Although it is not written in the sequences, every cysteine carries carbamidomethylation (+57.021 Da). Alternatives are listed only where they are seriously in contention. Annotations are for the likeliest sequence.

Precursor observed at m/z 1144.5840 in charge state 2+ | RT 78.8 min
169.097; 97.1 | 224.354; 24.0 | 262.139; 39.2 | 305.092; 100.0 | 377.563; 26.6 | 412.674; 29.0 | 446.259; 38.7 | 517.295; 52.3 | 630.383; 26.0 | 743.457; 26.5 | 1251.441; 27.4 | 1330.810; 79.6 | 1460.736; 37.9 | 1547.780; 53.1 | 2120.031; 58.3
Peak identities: 169.097 = b2, 262.139 = y2, 446.259 = y4, 517.295 = y5, 630.383 = y6, 743.457 = y7, 1460.736 = y14, 1547.780 = y15, 2120.031 = y21
Sequence: APPTTTTASSDDLATDILAALDK - good, 90%
PTMs: none; Theoretical neutral mass: 2287.1431 Da; Precursor error: +4.5 ppm; Bonds covered: 8 of 22; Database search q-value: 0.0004; Source protein: Phenylalanine--tRNA ligase alpha subunit (SMACR_09396, A0A8S8ZH54); Position in protein: 2-24; Observed mass: 2287.153 Da

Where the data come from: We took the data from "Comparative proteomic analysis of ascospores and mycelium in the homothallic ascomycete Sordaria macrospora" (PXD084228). The sample was taken from Sordaria macrospora. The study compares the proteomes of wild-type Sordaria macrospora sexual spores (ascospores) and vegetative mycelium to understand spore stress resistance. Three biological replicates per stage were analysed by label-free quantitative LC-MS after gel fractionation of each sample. Sample conditions: genotype: wild type; medium: SWG medium. The protease used was trypsin. MS/MS on Q Exactive HF, fragmentation by HCD.